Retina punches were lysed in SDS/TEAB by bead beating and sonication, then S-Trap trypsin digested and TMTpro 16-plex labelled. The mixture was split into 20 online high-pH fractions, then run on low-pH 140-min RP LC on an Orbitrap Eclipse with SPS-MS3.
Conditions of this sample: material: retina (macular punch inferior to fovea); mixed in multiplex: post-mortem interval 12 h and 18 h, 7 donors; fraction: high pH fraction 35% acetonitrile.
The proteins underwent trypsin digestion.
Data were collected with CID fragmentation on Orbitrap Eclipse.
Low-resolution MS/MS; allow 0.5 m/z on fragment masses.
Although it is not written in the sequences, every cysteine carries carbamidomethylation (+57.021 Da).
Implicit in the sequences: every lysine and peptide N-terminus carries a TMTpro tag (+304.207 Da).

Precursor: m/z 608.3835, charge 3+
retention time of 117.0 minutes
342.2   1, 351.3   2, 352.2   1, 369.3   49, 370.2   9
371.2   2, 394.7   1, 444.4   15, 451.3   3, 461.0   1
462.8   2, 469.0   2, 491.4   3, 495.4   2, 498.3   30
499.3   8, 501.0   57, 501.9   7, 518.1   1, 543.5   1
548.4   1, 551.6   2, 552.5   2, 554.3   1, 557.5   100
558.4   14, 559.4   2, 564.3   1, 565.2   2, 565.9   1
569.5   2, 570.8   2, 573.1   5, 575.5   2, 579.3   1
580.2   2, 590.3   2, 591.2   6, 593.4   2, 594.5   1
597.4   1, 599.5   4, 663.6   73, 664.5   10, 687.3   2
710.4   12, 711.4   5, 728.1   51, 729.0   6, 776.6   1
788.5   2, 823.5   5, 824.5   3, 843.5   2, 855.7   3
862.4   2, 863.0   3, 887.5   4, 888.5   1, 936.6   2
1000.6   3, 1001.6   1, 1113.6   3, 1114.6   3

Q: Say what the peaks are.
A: 369.3 (y3), 370.2 (y3 isotope), 444.4 (b5 2+), 469.0 (y8 2+), 498.3 (y4), 499.3 (y4 isotope), 501.0 (b6 2+), 557.5 (b7 2+), 663.6 (b9 2+), 710.4 (y6), 711.4 (y6 isotope), 728.1 (b10 2+), 788.5 (b4), 823.5 (y7), 824.5 (y7 isotope), 887.5 (b5), 888.5 (b5 isotope), 1000.6 (b6), 1001.6 (b6 isotope), 1113.6 (b7)

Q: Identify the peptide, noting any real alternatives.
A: LLEQVLLVLEPPR
Assignment confidence: 0.99

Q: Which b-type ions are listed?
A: b4, b5, b6, b7, b9 and b10.

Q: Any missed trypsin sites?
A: Missed sites: 0.

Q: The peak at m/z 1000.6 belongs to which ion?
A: The ion observed at m/z 1000.6 is b6. It represents the first 6 residues (LLEQVL), charge 1+.